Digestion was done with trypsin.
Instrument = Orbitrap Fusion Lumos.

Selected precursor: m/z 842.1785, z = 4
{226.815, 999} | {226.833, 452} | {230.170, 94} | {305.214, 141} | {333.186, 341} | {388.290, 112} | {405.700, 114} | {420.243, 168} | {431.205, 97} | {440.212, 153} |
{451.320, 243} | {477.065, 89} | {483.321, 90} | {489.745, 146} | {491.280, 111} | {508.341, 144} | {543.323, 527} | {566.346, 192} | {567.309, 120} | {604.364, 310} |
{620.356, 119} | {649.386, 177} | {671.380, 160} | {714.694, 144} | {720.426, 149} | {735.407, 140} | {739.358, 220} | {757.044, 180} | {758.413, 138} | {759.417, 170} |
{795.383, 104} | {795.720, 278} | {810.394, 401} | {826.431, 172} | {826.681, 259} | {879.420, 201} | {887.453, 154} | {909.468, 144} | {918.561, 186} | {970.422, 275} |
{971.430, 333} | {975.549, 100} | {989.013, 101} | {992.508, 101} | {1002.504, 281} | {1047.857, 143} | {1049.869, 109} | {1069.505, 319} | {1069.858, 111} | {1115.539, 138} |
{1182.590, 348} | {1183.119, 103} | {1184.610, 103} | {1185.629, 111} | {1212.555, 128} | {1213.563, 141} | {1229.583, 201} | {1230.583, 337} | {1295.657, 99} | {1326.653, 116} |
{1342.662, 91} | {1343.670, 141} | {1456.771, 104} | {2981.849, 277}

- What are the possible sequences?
  (+304.21)-DALMQEYDDK(+304.21)WHQDGLVM(+15.99)DK(+304.21)
How sure: almost certain
Not ruled out: -

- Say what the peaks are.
  y(1) = 451.32 | y(2) = 566.35 | b(1) = 420.24 | b(2) = 491.28 | b(3) = 604.36 | b(4) = 735.41 | b(6) = 992.51 | b(10) 2+ = 909.47 | b(11) 2+ = 1002.50 | b(13) 3+ = 757.04 | b(14) 3+ = 795.38 | y(3)-CH4SO = 649.39 | y(6)-CH4SO = 918.56 | whole tag = 305.21 | b(14) 3+ 13C = 795.72

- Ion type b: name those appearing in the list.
  b1, b2, b3, b4, b6, b10, b11, b13 and b14.

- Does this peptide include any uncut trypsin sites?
  1, C-terminal to K10.

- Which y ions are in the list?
  y1 and y2.

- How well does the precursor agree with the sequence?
  Referenced to the computed m/z of 842.1795, the error is -1.2 ppm.